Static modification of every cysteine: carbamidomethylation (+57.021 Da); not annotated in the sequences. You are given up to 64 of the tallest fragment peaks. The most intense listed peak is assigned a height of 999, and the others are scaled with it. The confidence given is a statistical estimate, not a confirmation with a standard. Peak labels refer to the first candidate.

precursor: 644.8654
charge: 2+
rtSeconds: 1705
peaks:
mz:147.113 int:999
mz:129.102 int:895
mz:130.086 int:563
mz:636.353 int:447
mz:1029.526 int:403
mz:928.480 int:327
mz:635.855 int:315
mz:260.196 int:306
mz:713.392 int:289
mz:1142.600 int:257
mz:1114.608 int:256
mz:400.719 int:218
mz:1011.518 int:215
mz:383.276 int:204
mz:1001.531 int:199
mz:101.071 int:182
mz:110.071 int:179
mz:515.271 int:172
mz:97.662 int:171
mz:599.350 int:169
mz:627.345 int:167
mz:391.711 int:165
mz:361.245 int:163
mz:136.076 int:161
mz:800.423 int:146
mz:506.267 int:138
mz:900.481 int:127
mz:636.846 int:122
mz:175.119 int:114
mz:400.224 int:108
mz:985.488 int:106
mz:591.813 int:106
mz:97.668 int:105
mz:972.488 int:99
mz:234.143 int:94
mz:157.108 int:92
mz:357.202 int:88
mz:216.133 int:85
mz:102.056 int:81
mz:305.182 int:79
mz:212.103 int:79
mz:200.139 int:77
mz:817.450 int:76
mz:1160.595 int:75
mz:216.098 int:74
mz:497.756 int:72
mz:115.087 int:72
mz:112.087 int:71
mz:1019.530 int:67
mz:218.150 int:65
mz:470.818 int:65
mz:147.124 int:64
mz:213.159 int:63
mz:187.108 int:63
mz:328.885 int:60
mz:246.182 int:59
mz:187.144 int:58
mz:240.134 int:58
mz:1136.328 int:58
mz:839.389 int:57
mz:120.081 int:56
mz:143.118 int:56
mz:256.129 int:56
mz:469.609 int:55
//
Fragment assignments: [(147.113, "y1 +K"), (260.196, "y2 +L"), (361.245, "y3 +T"), (1019.530, "y9"), (383.276, "b3 +RII"), (599.350, "b5 +SE"), (713.392, "b6 +N"), (357.202, "b6 2+"), (800.423, "b7 +S"), (400.719, "b7 2+"), (928.480, "b8 +Q"), (1029.526, "b9 +T"), (515.271, "b9 2+"), (1142.600, "b10 +L"), (129.102, "y1-H2O"), (130.086, "y1-NH3"), (1001.531, "y9-H2O"), (1114.608, "y10-H2O"), (391.711, "b7-H2O 2+"), (1011.518, "b9-H2O"), (506.267, "b9-H2O 2+"), (900.481, "a8"), (635.855, "precursor-H2O 2+"), (636.353, "precursor-NH3 2+"), (216.098, "internal SQ"), (101.071, "Imm-Q"), (102.056, "Imm-E"), (112.087, "Imm-R-NH3")]
Call: RIISENSQTLK, probability 99%
Mods: none
Calculated mass: 1287.7147 Da
Precursor error: +1.2 ppm
Bond coverage: 8 of 10
Precursor neutral mass: 1287.716 Da
Residues whose order the peaks leave open: R1-I2, S4-E5

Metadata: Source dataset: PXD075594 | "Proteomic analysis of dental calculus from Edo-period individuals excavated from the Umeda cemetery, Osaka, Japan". Sample details: organism: Homo sapiens; material: dental calculus (archaeological). Proteolysis was carried out with trypsin. The instrument in this experiment was Q Exactive Plus; ions were fragmented by HCD.